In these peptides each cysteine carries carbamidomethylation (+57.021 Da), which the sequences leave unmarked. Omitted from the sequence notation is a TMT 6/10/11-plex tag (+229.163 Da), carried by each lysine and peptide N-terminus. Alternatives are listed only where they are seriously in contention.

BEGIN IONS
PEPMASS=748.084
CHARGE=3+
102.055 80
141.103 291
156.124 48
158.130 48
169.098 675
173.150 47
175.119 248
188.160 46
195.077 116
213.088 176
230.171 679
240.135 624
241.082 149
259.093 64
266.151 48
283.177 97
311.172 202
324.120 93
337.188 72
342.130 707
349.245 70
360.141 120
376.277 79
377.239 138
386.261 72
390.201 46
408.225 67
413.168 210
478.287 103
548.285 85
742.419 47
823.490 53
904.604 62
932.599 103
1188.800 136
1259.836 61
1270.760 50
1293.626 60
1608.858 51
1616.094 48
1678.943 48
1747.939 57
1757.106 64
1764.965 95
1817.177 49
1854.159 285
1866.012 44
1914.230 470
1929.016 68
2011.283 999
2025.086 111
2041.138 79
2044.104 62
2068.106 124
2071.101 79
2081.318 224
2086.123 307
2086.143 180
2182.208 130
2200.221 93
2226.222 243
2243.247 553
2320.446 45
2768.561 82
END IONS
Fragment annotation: 175.119 y1 +R, 548.285 y4 +PFE, 1764.965 y13, 1866.012 y14 +T, 377.239 b1 +F, 478.287 b2 +T, 932.599 b4 +PK, 1293.626 y11-NH3, 1747.939 y13-NH3, 349.245 a1, 904.604 a4, 102.055 immonium E, 230.171 whole tag
Sequence: FTPKPYTSSARPFER - probable, 90%
Mods: only the fixed ones; Theoretical neutral mass: 2241.2312 Da; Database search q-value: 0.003; Observed mass: 2241.230 Da

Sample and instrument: Sample organism: Homo sapiens. Conditions of this sample: strain: iPSC line with NKX2-1 GFP and SFTPC tdTomato reporters; material: iPSC-derived alveolar epithelial type 2 cells; genotype: doxycycline-inducible KRAS G12D in AAVS1; extract: whole proteome; tmt mix: doxycycline vs vehicle. Proteins were subjected to digestion with trypsin. Instrument | Q Exactive HF-X. Fragment peaks have been charge-reduced to 1+ wherever their charge could be determined.